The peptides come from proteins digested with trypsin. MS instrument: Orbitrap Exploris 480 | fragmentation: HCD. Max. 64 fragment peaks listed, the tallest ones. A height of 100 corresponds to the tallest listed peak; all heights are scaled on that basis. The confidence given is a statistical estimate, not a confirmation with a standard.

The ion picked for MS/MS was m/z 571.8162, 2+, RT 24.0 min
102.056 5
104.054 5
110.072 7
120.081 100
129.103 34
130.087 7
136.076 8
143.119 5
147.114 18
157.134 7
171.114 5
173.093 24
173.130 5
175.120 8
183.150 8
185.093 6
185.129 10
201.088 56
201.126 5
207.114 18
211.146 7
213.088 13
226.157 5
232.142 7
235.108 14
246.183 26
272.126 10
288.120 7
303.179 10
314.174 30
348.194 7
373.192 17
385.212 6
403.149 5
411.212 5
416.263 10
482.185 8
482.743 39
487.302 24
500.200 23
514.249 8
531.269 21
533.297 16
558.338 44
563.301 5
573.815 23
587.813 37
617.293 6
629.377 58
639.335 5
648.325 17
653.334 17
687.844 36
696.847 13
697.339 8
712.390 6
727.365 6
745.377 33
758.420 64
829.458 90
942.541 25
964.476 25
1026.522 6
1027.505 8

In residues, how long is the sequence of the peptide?
Number of residues: 12.

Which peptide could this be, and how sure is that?
AEIAEAAALAGR (99%)

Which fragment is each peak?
{"102.056": "immonium E", "173.093": "a2", "175.120": "y1", "201.088": "b2", "232.142": "y2", "272.126": "int AEA", "303.179": "y3", "314.174": "b3", "385.212": "b4", "416.263": "y4", "487.302": "y5", "514.249": "b5", "558.338": "y6", "563.301": "parent-NH3++", "629.377": "y7", "727.365": "b8", "758.420": "y8", "829.458": "y9", "942.541": "y10"}
Apparently also in the isolation window: AYIAHRHDPLMSFPDTADVK (4+, m/z 571.79): y1 147.114, b2 235.108, y2 246.183, b3 348.194, y5 533.297, y6 648.325, b6 712.390, y7 745.377, b8 964.476